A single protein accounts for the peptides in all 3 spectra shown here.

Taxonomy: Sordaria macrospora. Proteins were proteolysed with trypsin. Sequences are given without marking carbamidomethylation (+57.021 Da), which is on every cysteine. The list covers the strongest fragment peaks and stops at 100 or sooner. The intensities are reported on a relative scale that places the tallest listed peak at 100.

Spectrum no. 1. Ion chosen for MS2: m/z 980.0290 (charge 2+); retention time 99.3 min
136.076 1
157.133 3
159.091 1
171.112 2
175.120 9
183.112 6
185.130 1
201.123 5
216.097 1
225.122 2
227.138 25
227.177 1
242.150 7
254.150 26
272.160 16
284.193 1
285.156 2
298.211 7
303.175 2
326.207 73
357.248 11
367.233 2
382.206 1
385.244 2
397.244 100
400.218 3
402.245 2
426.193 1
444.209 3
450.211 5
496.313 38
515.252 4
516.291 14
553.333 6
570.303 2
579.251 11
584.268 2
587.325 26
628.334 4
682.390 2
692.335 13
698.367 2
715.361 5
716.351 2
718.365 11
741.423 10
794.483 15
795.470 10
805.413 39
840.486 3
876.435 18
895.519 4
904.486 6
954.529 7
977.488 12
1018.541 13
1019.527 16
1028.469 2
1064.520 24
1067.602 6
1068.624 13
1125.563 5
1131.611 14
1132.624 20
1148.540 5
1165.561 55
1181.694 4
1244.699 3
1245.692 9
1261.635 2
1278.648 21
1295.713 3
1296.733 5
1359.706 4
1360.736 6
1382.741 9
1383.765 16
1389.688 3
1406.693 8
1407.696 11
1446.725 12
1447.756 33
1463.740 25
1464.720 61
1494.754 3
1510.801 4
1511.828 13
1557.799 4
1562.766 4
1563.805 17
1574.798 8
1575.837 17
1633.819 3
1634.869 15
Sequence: LSAIQSDILNVLLEM[Oxidation]QR, very strong
Ion assignments: 175.120 -> y1, 183.112 -> b2-H2O, 201.123 -> b2, 254.150 -> b3-H2O, 272.160 -> b3, 303.175 -> y2, 357.248 -> a4, 367.233 -> b4-H2O, 385.244 -> b4, 450.211 -> y3, 515.252 -> y4-CH4SO, 579.251 -> y4, 628.334 -> y5-CH4SO, 692.335 -> y5, 715.361 -> b7, 741.423 -> y6-CH4SO, 805.413 -> y6, 840.486 -> y7-CH4SO, 904.486 -> y7, 954.529 -> y8-CH4SO, 1018.541 -> y8, 1131.611 -> y9, 1244.699 -> y10, 1359.706 -> y11, 1557.799 -> y13-NH3, 1574.798 -> y13

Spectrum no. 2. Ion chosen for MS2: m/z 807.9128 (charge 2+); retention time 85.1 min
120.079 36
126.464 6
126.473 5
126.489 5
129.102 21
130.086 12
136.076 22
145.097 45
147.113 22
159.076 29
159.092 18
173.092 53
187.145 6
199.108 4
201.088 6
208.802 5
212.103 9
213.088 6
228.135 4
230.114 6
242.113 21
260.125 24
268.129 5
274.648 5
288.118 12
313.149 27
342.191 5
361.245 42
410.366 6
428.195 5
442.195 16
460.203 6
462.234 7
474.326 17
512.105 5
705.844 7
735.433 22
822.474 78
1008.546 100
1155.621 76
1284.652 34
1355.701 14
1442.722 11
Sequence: TASAEFWSNFITLK, very strong
Ion assignments: 120.079 -> F immonium, 129.102 -> y1-H2O, 130.086 -> y1-NH3, 145.097 -> a2, 147.113 -> y1, 159.076 -> int. AS, 159.092 -> W immonium, 173.092 -> b2, 201.088 -> int. AE, 212.103 -> int. ASA-H2O, 230.114 -> int. ASA, 242.113 -> b3-H2O, 260.125 -> b3, 288.118 -> int. SAE, 313.149 -> b4-H2O, 361.245 -> y3, 442.195 -> b5-H2O, 460.203 -> b5, 462.234 -> int. SNFI, 474.326 -> y4, 735.433 -> y6, 822.474 -> y7, 1008.546 -> y8, 1155.621 -> y9, 1284.652 -> y10, 1355.701 -> y11, 1442.722 -> y12

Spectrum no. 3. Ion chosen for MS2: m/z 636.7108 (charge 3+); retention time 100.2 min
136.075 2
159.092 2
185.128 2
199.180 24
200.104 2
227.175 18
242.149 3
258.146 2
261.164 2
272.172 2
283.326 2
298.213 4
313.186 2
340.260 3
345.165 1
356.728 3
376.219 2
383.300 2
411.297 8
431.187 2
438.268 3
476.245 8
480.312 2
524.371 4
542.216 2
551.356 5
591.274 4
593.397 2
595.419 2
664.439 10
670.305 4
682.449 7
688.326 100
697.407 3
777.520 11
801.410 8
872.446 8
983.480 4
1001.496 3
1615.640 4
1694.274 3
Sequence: IILAIASIIQAIPDSNQK, very strong
Ion assignments: 185.128 -> int. LA, 199.180 -> a2, 200.104 -> int. QA, 227.175 -> b2, 242.149 -> int. IQ, 258.146 -> y2-NH3, 298.213 -> int. ILA, 313.186 -> int. IQA, 340.260 -> b3, 383.300 -> a4, 411.297 -> b4, 476.245 -> y4, 542.216 -> int. PDSNQ, 591.274 -> y5, 595.419 -> b6, 664.439 -> b7-H2O, 682.449 -> b7, 688.326 -> y6, 777.520 -> b8-H2O, 801.410 -> y7, 872.446 -> y8, 983.480 -> y9-NH3

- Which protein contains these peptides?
  Uncharacterized protein (SMACR_08088, A0A8S8ZSH8).

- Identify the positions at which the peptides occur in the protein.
  IILAIASIIQAIPDSNQK (609-626), LSAIQSDILNVLLEMQR (719-735), TASAEFWSNFITLK (881-894).

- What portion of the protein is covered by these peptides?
  Coverage: 49 of 1008 residues, 5%.